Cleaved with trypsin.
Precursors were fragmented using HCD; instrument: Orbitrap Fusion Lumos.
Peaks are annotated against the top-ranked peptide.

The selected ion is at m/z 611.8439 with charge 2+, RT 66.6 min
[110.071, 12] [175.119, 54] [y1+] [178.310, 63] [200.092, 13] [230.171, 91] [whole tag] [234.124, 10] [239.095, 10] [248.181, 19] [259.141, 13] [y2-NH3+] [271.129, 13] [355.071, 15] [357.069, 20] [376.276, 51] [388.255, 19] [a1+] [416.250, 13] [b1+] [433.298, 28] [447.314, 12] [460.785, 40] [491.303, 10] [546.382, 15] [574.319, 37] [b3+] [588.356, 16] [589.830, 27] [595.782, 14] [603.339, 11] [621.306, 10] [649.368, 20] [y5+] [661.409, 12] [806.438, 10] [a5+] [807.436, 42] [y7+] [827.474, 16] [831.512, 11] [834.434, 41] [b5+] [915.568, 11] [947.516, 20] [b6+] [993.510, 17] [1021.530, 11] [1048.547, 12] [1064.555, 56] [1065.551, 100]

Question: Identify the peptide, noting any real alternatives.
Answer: (+229.16)-WGTPYLTR
Reliability: 99%

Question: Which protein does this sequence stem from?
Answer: Uncharacterized protein (At2g23390, A0A178W2B7), residues 324 to 331; number of other genes with the same peptide: 1.

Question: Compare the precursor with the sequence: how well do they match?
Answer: The theoretical value, m/z 611.8427, yields a relative error of +1.9 ppm.